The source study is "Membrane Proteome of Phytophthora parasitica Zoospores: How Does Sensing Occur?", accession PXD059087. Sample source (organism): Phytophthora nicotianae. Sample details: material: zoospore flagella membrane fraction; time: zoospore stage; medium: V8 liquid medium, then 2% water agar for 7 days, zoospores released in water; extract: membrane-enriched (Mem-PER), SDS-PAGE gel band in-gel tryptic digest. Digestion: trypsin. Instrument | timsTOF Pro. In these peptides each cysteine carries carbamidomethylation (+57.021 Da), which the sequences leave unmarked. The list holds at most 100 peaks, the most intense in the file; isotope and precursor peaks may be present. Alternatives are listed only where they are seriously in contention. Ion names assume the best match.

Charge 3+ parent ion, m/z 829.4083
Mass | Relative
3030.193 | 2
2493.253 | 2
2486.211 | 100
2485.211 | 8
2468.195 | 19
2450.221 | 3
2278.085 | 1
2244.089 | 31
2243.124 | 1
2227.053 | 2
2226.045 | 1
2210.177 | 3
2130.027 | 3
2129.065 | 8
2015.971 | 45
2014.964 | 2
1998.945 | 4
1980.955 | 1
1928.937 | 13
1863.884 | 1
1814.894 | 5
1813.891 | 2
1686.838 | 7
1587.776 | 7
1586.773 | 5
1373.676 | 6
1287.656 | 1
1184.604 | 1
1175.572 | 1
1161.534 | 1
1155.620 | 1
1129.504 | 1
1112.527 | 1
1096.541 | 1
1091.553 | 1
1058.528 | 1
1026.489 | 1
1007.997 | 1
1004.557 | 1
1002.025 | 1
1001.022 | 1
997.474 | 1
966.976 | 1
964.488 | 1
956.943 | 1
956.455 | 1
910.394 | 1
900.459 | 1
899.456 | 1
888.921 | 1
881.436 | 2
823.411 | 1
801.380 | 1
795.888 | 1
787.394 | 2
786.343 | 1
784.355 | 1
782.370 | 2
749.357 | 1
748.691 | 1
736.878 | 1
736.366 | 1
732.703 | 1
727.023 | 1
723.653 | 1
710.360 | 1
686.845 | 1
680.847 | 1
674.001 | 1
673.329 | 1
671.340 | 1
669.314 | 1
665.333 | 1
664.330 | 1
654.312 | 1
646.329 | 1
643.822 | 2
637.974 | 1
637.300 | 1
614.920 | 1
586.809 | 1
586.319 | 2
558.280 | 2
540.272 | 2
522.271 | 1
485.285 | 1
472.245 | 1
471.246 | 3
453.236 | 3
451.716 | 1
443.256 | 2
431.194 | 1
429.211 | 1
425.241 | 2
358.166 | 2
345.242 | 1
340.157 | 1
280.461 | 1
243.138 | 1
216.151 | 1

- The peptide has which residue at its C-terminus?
  That is arginine (R).

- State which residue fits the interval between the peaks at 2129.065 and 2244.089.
  It works out to 115.024, which fits aspartate (D) (residue mass 115.027).

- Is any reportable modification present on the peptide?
  Yes. To report: deamidation on N12.

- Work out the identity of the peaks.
  787.394: y7, 451.716: y8^2 +D, 1058.528: y9 +R, 586.319: y10^2 +L, 643.822: y11^2 +N[Deamidated], 1373.676: y12 +S, 736.878: y13^2 +V, 1587.776: y14 +D, 1686.838: y15 +V, 1814.894: y16 +Q, 1928.937: y17 +N, 2015.971: y18 +S, 2129.065: y19 +I, 710.360: y19^3, 2244.089: y20 +D, 243.138: b2 +EI, 358.166: b3 +D, 471.246: b4 +I, 558.280: b5 +S, 899.456: b8 +NQV, 673.329: y6-17, 956.455: y17-17^2, 1998.945: y18-17, 2226.045: y20-18, 2227.053: y20-17, 340.157: b3-18, 453.236: b4-18, 540.272: b5-18, 654.312: b6-18, 782.370: b7-18, 881.436: b8-18, 443.256: a4, 823.411: parent-18^3, 2486.211: parent, 429.211: internal SNQV, 472.245: b4+i, 900.459: b8+i

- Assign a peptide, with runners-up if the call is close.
  EIDISNQVDVSN[Deamidated]LRDPETDAVR
Confidence: almost certain